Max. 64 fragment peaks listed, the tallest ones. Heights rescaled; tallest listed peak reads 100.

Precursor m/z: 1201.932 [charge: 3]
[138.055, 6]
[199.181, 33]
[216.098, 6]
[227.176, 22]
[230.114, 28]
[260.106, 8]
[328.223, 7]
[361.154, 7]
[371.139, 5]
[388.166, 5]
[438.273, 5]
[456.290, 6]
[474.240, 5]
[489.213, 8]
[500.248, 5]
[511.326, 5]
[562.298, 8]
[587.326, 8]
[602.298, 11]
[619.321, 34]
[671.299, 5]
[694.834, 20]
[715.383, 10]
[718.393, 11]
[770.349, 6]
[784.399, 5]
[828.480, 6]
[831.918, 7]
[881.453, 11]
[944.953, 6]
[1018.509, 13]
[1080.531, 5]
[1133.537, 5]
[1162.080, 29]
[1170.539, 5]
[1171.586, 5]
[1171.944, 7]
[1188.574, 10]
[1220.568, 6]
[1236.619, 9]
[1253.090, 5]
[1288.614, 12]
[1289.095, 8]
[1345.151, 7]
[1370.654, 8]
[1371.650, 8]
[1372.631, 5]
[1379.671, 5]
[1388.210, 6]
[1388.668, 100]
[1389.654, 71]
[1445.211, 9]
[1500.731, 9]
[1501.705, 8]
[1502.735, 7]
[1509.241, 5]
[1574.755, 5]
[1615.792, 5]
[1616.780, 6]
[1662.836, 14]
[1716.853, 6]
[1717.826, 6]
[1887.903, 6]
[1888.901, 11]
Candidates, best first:
- LITQMQLSLAESEASLGNTN[Deamidated]IPASDHYVGPNGFK: 30%
- LITQMQLSLAESEASLGN[Deamidated]TNIPASDHYVGPNGFK: 20%
- something unlisted: 50%
Peak assignments, assuming the first: y5 (562.298), y6 (619.321), y7 (718.393), y8 (881.453), y9 (1018.509), y10 (1133.537), y11 (1220.568), y13 (1388.668), y13^2 (694.834), y15 (1616.780), y16 (1717.826), y18 (1888.901), y18^2 (944.953), y21^2 (1080.531), y23^2 (1188.574), y24^2 (1253.090), y25^2 (1288.614), y26^2 (1345.151), y28^2 (1445.211), y29^2 (1509.241), y30^2 (1574.755), b2 (227.176), b3 (328.223), b4 (456.290), b5 (587.326), b6 (715.383), b7 (828.480), y6-NH3 (602.298), y13-H2O (1370.654), y13-NH3 (1371.650), y27-H2O^2 (1379.671), y29-NH3^2 (1500.731), b4-H2O (438.273), a2 (199.181), NT internal (216.098), TQ internal (230.114), QM internal (260.106), TQM internal (361.154), QMQ internal (388.166), ITQM internal (474.240), TQMQ internal (489.213)

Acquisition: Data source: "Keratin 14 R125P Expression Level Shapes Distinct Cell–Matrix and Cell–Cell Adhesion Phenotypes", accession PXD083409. The analysed material came from Homo sapiens. Conditions of this sample: material: integrin adhesion complexes from keratinocytes; time: 72 h culture; extract: DTBP-crosslinked integrin adhesion complex isolation, in-gel trypsin digestion. The digestion used trypsin. Data were collected on Q Exactive HF.